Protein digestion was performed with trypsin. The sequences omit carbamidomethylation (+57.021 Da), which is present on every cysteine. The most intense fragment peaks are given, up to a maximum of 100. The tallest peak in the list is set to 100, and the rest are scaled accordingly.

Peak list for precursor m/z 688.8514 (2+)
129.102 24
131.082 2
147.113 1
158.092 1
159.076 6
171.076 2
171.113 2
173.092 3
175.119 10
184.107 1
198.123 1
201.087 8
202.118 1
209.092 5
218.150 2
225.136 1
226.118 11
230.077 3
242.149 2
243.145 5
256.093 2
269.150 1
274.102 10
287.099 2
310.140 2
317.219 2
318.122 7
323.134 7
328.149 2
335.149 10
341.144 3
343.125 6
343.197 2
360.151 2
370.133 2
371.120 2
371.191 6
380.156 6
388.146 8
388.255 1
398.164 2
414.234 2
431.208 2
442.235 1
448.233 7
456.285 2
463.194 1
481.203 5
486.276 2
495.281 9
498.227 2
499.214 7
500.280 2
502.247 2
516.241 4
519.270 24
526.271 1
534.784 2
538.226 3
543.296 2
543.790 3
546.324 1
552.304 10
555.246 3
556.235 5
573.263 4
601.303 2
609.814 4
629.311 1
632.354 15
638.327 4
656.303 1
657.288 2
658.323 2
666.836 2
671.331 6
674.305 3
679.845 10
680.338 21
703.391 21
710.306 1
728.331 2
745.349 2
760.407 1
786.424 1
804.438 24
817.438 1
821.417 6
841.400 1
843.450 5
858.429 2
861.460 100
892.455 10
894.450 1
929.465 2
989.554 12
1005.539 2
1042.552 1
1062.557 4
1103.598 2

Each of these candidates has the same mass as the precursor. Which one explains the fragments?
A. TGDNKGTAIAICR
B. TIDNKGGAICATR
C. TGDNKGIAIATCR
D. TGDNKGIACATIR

Pick A, TGDNKGTAIAICR. Compare the matched b and y ions: 24 for A, 2 for B, 16 for C and 14 for D.

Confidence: confident, 99%
Marked peaks: 131.082 is a2 | 158.092 is y1-NH3 | 159.076 is b2 | 173.092 is int. TA | 175.119 is y1 | 230.077 is int. DN | 243.145 is int. NK | 256.093 is b3-H2O | 274.102 is b3 | 287.099 is int. GDN | 318.122 is y2-NH3 | 335.149 is y2 | 343.197 is int. GTAI | 360.151 is a4 | 370.133 is b4-H2O | 371.120 is b4-NH3 | 388.146 is b4 | 431.208 is y3-NH3 | 448.233 is y3 | 486.276 is y9-H2O²⁺ | 495.281 is y9²⁺ | 498.227 is b5-H2O | 499.214 is b5-NH3 | 502.247 is y4-NH3 | 516.241 is b5 | 519.270 is y4 | 543.296 is y10-H2O²⁺ | 543.790 is y10-NH3²⁺ | 552.304 is y10²⁺ | 555.246 is b6-H2O | 556.235 is b6-NH3 | 573.263 is b6 | 601.303 is y11-NH3²⁺ | 609.814 is y11²⁺ | 632.354 is y5 | 638.327 is y12²⁺ | 656.303 is b7-H2O | 657.288 is b7-NH3 | 674.305 is b7 | 679.845 is parent-H2O²⁺ | 680.338 is parent-NH3²⁺ | 703.391 is y6 | 745.349 is b8 | 786.424 is y7-H2O | 804.438 is y7 | 841.400 is b9-NH3 | 843.450 is y8-H2O | 858.429 is b9 | 861.460 is y8 | 929.465 is b10 | 989.554 is y9 | 1042.552 is b11 | 1103.598 is y10